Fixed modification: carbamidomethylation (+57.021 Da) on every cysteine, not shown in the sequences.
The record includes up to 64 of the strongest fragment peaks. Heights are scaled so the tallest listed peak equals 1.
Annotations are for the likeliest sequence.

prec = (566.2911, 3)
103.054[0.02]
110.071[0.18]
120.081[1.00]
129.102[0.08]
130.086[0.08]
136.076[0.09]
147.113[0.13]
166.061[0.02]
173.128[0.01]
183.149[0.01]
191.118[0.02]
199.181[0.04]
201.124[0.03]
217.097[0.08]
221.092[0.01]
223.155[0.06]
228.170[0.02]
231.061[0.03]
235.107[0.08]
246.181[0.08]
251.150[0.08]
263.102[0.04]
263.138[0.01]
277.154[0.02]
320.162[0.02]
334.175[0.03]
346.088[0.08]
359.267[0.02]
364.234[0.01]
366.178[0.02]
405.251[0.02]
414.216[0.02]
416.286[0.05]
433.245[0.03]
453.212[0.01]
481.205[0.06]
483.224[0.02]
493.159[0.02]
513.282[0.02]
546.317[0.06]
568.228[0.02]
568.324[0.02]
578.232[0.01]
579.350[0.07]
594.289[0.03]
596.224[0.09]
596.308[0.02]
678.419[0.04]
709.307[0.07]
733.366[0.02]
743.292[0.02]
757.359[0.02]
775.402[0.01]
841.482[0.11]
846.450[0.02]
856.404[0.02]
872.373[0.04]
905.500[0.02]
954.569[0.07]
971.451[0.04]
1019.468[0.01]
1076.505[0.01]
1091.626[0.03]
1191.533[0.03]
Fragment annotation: 147.11 y1 | 246.18 y2 | 359.27 y3 | 416.29 y4 | 579.35 y5 | 678.42 y6 | 841.48 y7 | 954.57 y8 | 1091.63 y9 | 546.32 y9^2+ | 775.40 y13^2+ | 263.10 b2 | 493.16 b4 | 743.29 b6 | 129.10 y1-H2O | 130.09 y1-NH3 | 228.17 y2-H2O | 235.11 a2 | 221.09 internal YG | 223.16 internal IH-CO | 231.06 internal DD | 251.15 internal IH | 263.14 internal YV | 277.15 internal IY | 320.16 internal VYG | 334.18 internal YGL | 346.09 internal DDD | 364.23 internal IHI | 366.18 internal DIH | 414.22 internal HIY | 433.25 internal VYGL | 481.21 internal DDIH | 483.22 internal YVYG | 513.28 internal HIYV | 110.07 imm(H) | 120.08 imm(F) | 136.08 imm(Y)
Likeliest peptide: FDDDIHIYVYGLVK (99%)
Modifications: none
Formula: C81H117N17O23
Mass error: +0.4 ppm
Share of listed intensity explained: 78%
Precursor neutral mass: 1695.851 Da
Residues whose order the peaks leave open: none

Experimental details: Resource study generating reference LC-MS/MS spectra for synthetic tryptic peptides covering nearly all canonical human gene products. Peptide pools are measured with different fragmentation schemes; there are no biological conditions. Conditions of this sample: run type: standard. Fragmentation was done with HCD. Origin: chemical peptide synthesis.